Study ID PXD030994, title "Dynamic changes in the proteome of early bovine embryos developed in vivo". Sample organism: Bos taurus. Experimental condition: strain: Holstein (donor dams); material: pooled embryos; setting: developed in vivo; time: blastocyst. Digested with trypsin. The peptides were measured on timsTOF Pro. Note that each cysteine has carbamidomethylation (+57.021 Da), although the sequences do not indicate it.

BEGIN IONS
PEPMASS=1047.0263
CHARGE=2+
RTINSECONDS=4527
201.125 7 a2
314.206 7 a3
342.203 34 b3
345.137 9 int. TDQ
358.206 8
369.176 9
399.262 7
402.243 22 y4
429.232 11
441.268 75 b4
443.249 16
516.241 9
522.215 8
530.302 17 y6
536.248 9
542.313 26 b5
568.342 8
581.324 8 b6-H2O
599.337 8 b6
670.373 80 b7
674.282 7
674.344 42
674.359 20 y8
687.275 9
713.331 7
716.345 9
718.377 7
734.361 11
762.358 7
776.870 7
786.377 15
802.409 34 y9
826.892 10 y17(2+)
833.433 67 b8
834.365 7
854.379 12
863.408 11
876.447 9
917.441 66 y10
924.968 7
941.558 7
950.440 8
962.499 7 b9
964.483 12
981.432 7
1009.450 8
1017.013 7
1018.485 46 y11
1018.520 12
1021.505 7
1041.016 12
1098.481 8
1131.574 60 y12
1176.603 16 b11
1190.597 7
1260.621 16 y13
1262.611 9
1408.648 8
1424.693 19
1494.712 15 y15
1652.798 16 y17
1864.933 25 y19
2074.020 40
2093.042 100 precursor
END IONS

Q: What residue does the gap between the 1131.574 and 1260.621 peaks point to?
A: It works out to 129.047, which fits glutamate (E) (residue mass 129.043).

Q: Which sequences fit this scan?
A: DLLVTGAYEITDQSGGAGGLR, confident

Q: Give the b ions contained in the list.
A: b3, b4, b5, b6, b7, b8, b9 and b11.